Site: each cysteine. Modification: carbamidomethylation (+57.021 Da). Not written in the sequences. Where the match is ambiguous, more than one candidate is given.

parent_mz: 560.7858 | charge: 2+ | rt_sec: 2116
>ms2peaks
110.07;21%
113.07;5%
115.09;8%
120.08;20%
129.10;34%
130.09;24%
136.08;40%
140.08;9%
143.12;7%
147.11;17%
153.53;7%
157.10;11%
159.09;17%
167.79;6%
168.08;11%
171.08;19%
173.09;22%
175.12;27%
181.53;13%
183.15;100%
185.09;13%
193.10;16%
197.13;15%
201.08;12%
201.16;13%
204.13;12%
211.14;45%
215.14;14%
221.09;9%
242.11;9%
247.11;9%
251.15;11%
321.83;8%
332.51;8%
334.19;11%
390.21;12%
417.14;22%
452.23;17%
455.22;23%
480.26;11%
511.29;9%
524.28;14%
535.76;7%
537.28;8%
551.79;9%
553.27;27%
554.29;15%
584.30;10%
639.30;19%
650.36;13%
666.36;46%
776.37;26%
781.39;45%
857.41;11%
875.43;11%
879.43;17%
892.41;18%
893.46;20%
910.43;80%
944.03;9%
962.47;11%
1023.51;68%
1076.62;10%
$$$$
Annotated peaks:
- y1 +R, 175.12
- y4 +GGY, 452.23
- y5 +T, 553.27
- y6 +L, 666.36
- y7 +D, 781.39
- y8 +E, 910.43
- y9 +L, 1023.51
- b2 +PL, 211.14
- b4 +ED, 455.22
- y8-H2O, 892.41
- a2, 183.15
- parent-H2O(2+), 551.79
- int(GY-CO), 193.10
- int(LT-H2O), 197.13
- int(LT), 215.14
- int(GY), 221.09
- imm. Y, 136.08
First choice: PLEDLTGGYR
P(correct): 0.99
Modifications: none
Error: +0.9 ppm
Explained intensity: 49%
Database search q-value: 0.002
Source protein: Optineurin (Optn, Q8K3K8)
Position in protein: 121-130
Protein's organism: Mus musculus
Stretches of unproven order: G7-Y9

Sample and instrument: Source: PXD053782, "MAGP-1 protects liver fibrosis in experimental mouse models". The sample analysed here came from Mus musculus. Recorded for this sample: material: liver extracellular matrix scaffold; genotype: wild type (Mfap2+/+ littermate); treatment: carbon tetrachloride (CCl4) injection; time: 8 weeks of CCl4; extract: decellularized insoluble matrix, in-solution digest. The digestion used trypsin. MS instrument: LTQ Orbitrap Elite | fragmentation: HCD.